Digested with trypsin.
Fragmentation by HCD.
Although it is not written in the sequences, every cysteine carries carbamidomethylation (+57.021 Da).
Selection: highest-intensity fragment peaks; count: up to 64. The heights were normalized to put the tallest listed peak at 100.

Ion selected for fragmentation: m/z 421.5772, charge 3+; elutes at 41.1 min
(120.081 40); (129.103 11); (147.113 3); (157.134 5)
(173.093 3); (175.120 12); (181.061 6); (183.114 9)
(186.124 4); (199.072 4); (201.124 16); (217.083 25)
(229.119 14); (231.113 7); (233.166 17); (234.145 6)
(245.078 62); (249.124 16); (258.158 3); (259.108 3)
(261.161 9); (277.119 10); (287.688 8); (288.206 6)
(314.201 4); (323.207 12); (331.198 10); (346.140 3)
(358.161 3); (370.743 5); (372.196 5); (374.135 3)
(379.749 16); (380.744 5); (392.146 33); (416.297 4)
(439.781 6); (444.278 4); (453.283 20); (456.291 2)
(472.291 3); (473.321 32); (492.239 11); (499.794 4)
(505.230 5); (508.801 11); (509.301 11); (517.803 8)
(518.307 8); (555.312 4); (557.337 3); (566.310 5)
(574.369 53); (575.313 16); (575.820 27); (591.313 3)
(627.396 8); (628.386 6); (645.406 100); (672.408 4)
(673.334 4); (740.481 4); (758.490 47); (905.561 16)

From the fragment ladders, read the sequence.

The precursor at m/z 421.5772, charge 3+, has a neutral mass of 1261.710 Da.

y ions in order from the C-terminus, measured from water plus a proton (19.018):
y1 175.120: +156.102 = R
y2 288.206: +113.086 = L/I
y3 416.297: +128.091 = K
y4 473.321: +57.024 = G
y5 574.369: +101.048 = T
y6 645.406: +71.037 = A
y7 758.490: +113.084 = L/I
y8 905.561: +147.071 = F
Mass difference, last y ion to MH+: 357.16 = a stretch that the mass alone does not identify

We read the b series from the N-terminus, starting from a proton (1.007):
b2 229.119: +228.112 = a gap consistent with D + L/I, or E + V, or M + P
b3 358.161: +129.042 = E
b4 505.230: +147.069 = F

These singly charged ions give only part of the sequence: {228.112}EFLATGKLR. L is written for L/I.

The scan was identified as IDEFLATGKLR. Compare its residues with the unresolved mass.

ID accounts for the 228.112 gap (calc. 228.111).
Total: 1261.703 Da calculated, 1261.710 Da from the precursor.

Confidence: very high
Fragment matches: 175.12 [y1], 288.21 [y2], 416.30 [y3], 473.32 [y4], 574.37 [y5], 287.69 [y5++], 645.41 [y6], 323.21 [y6++], 758.49 [y7], 379.75 [y7++], 905.56 [y8], 453.28 [y8++], 517.80 [y9++], 575.31 [y10++], 229.12 [b2], 358.16 [b3], 505.23 [b4], 456.29 [y4-NH3], 557.34 [y5-NH3], 627.40 [y6-H2O], 314.20 [y6-H2O++], 740.48 [y7-H2O], 370.74 [y7-H2O++], 444.28 [y8-H2O++], 508.80 [y9-H2O++], 566.31 [y10-H2O++], 201.12 [a2], 173.09 [int. AT], 186.12 [int. GK], 217.08 [int. DE-CO], 233.17 [int. FL-CO], 245.08 [int. DE], 249.12 [int. EF-CO], 259.11 [int. EF-H2O], 261.16 [int. FL], 277.12 [int. EF], 374.14 [int. DEF-H2O], 392.15 [int. DEF], 120.08 [Imm-F], 509.30 [y9-H2O++ 13C], 518.31 [y9++ 13C]